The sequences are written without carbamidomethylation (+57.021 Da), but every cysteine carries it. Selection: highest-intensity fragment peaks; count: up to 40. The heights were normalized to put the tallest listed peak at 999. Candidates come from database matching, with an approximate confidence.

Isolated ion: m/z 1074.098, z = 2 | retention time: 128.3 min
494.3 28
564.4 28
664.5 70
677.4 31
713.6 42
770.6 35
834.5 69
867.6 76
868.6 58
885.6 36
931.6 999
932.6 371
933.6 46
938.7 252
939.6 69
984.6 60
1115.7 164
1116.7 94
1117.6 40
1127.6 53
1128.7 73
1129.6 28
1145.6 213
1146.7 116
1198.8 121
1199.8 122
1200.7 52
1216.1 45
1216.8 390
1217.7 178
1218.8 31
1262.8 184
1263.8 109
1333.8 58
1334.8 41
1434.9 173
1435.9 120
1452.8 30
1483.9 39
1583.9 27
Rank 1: LVEASNVTAFLAPGIGISM[Oxidation]IK (99%)
PTMs: oxidation on M19; Molecular formula: C97H163N23O29S; Theoretical neutral mass: 2146.1708 Da; Share of listed intensity explained: 85%; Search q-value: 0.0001; Protein: Outer membrane protein beta-barrel domain-containing protein (Bd3340, Q6MI35); Location: 85-105; Protein's organism: Bdellovibrio bacteriovorus; Measured neutral mass: 2146.181 Da; Residues the ladder does not order: L1-V7, G14-I15, G16-I17, S18-K21
Assignments: y4 at 494.3, y6 at 664.5, y8 at 834.5, y9 at 931.6, y11 at 1115.7, y12 at 1262.8, y13 at 1333.8, y14 at 1434.9, b7 at 713.6, b9 at 885.6, b11 at 1145.6, b12 at 1216.8, b15 at 1483.9, y10-H2O at 984.6, b9-H2O at 867.6, b11-H2O at 1127.6, b11-NH3 at 1128.7, b12-H2O at 1198.8, b12-NH3 at 1199.8, y9 iso1 at 932.6, y11 iso1 at 1116.7, b11-NH3 iso1 at 1129.6, b11 iso1 at 1146.7, b12-NH3 iso1 at 1200.7, b12 iso1 at 1217.7, y12 iso1 at 1263.8, y13 iso1 at 1334.8, y14 iso1 at 1435.9

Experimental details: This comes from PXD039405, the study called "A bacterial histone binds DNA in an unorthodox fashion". Sample conditions: organism: Bdellovibrio bacteriovorus; material: cells; extract: sucrose gradient top fraction (soluble cytosolic proteins); method: LTQ Orbitrap Velos, CID, 120 min stepped gradient. Proteins were proteolysed with trypsin. The method of fragmentation was CID. Fragment tolerance: 0.5 m/z.